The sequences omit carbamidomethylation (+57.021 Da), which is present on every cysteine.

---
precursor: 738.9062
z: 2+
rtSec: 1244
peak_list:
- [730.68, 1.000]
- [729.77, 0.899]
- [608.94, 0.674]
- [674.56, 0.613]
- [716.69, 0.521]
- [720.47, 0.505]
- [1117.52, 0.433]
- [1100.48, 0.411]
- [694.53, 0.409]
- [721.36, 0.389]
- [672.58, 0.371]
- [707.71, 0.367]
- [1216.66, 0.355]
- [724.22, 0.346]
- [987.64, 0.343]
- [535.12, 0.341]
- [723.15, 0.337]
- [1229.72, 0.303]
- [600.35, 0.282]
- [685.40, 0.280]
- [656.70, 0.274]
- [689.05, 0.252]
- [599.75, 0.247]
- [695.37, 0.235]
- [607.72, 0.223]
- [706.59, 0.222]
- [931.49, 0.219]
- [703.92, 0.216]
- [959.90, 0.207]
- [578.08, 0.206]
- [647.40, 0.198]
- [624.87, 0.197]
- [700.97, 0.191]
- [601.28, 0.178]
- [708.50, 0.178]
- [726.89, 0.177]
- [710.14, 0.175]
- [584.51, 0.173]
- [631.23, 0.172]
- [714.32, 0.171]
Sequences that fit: no peptide assigned

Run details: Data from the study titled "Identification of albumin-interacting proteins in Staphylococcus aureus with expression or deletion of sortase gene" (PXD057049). Sample origin: Staphylococcus aureus. Recorded for this sample: genotype: wild type; treatment: albumin bait; extract: albumin pull-down. The digestion used trypsin. Run on LTQ Orbitrap Elite, fragmented with CID. Fragments were measured at unit resolution, so match them within 0.5 m/z.